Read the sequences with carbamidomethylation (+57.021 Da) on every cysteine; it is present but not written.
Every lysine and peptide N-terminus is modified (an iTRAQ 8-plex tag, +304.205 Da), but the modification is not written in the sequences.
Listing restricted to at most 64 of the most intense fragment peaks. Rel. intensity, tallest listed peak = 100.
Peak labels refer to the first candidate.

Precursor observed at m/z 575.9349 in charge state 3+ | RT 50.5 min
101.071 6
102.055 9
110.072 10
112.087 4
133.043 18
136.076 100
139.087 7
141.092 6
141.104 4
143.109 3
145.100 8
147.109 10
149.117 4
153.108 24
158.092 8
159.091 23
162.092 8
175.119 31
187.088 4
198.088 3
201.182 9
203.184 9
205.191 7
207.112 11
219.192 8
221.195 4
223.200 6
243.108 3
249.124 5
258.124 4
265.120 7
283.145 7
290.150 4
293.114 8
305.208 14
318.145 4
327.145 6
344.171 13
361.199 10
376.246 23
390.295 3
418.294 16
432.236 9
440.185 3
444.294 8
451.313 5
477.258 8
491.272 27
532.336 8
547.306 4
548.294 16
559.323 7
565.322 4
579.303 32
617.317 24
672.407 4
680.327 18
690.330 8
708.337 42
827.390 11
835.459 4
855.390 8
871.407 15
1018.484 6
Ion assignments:
m/z 175.12: y1
m/z 361.20: y2
m/z 432.24: y3
m/z 579.30: y4
m/z 290.15: y4²⁺
m/z 871.41: y6
m/z 1018.48: y7
m/z 376.25: b1
m/z 491.27: b2
m/z 548.29: b3
m/z 708.34: b4
m/z 855.39: b5
m/z 158.09: y1-NH3
m/z 344.17: y2-NH3
m/z 690.33: b4-H2O
m/z 258.12: int AW
m/z 265.12: int YE-CO
m/z 293.11: int YE
m/z 102.06: immonium E
m/z 112.09: immonium R-NH3
m/z 133.04: immonium C(cam)
m/z 136.08: immonium Y
m/z 159.09: immonium W
Peptide: ADGCFYEFAWR
Confidence: confident
Runners-up: none close
Modified residues: only the fixed ones
Molecular formula: C73[13C]7H108N19[15N]O21S
Calculated mass: 1724.7924 Da
Precursor error: -5.5 ppm
Backbone bonds with an ion: 9 of 10
Observed mass: 1724.783 Da
Order not shown by the fragments: Y6-E7

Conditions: Species of origin: Capra hircus. Recorded for this sample: strain: Anhui white goat; material: ovary; itraq mix: prepubertal and pubertal ovaries. The protease here was trypsin. Instrument for these spectra: Q Exactive HF.